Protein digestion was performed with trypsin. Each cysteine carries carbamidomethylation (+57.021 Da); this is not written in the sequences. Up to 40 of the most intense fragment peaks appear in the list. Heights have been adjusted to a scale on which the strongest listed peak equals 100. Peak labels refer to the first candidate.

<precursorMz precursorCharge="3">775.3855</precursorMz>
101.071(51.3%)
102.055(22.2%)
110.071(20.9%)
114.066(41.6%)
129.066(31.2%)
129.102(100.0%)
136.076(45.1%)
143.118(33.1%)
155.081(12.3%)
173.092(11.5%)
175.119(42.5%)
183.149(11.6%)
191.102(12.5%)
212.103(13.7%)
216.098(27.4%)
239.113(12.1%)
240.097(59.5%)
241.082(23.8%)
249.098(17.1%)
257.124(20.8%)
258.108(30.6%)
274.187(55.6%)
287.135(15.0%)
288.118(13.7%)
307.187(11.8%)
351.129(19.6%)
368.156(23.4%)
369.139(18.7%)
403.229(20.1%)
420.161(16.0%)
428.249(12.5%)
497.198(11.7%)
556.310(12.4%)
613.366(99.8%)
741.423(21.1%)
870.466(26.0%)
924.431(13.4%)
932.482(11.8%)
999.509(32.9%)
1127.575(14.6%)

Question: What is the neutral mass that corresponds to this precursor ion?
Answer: The neutral mass is 2323.135 Da, from (m/z − 1.00728) × 3.

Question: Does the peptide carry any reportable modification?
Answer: No modifications to list.

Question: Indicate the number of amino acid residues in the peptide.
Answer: Its length is 19 residues.

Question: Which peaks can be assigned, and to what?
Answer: y(1) = 175.119, y(2) = 274.187, y(3) = 403.229, y(5) = 613.366, y(5)^2+ = 307.187, y(6) = 741.423, y(7) = 870.466, y(8) = 999.509, y(9) = 1127.575, b(4) = 428.249, b(5) = 556.310, a(2) = 143.118, immonium Q = 101.071, immonium E = 102.055

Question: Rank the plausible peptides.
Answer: GLKEQQQEQQQEEQPLEVR
ID confidence: confident, 99%
Not ruled out: none found

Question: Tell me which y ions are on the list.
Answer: y1, y2, y3, y5, y6, y7, y8 and y9.

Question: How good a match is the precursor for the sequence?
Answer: The error is -2.5 ppm, given a calculated m/z of 775.3874.

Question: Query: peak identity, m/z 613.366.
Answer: m/z 613.366 corresponds to y(5), i.e. the last 5 residues (PLEVR), charge 1+.

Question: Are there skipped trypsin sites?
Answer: The count is 1, after K3.